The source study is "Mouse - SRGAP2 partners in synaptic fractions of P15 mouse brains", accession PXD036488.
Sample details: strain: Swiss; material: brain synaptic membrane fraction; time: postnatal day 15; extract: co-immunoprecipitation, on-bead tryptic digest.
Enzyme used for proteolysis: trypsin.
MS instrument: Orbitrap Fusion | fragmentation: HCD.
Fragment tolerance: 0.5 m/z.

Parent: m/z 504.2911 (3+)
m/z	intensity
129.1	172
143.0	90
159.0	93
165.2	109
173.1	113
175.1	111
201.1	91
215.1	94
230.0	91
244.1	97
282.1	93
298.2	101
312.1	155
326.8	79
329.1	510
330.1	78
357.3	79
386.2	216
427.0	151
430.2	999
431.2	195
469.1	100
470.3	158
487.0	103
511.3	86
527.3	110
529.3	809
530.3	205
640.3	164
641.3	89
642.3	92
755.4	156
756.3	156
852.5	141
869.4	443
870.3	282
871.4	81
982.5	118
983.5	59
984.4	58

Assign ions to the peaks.
y3++ (165.2); y1 (175.1); y2-NH3 (215.1); b2 (244.1); y3-NH3 (312.1); y3 (329.1); b3 (357.3); y4 (430.2); y4 M+1 (431.2); b4 (470.3); y5-H2O (511.3); b5 (527.3); y5 (529.3); y5 M+1 (530.3); b6 or b12++ (640.3); y6 (642.3); b7 (755.4); y7 (756.3); b8 (869.4); b8 M+1 (870.3); b9 (982.5); b9 M+1 (983.5)

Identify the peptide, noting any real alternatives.
KDLIGIDNLVTPGR
Estimated confidence: 99%

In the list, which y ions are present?
y1, y3, y4, y5, y6 and y7.

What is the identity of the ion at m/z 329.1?
The identity of the m/z 329.1 peak is y3: the last 3 residues (PGR), charge 1+.

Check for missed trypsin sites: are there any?
Number missed: 1, directly after K1.